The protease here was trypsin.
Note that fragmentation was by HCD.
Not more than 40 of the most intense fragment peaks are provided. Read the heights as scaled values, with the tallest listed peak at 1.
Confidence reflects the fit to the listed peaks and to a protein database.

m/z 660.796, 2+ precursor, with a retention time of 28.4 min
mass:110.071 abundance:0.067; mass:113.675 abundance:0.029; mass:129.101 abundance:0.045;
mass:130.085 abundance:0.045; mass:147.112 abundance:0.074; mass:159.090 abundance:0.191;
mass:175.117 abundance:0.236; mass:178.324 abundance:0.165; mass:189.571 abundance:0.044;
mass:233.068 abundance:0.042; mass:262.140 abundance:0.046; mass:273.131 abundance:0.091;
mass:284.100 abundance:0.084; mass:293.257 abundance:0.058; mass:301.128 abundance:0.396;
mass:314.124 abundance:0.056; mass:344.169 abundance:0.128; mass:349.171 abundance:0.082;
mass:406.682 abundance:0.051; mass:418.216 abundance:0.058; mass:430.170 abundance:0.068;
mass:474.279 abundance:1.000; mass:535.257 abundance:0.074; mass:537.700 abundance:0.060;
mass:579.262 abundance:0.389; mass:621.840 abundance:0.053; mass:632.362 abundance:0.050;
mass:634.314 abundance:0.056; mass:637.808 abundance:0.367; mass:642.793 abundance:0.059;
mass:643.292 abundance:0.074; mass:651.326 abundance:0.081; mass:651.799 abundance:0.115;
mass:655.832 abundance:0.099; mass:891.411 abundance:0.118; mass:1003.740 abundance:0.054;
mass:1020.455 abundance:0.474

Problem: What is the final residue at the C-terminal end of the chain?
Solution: Lysine [K].

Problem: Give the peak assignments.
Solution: y8+ (1020.46); b2+ (301.13); y9++ (579.26); imm(W) (159.09); y7+ (891.41); a2+ (273.13); y3+ (349.17); y1+ (147.11); b3+ (430.17); imm(H) (110.07); y5+ (634.31); y2+ (262.14); y1-NH3+ (130.09); y1-H2O+ (129.10)

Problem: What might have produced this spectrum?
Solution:
- YHEEQVWSDK	99%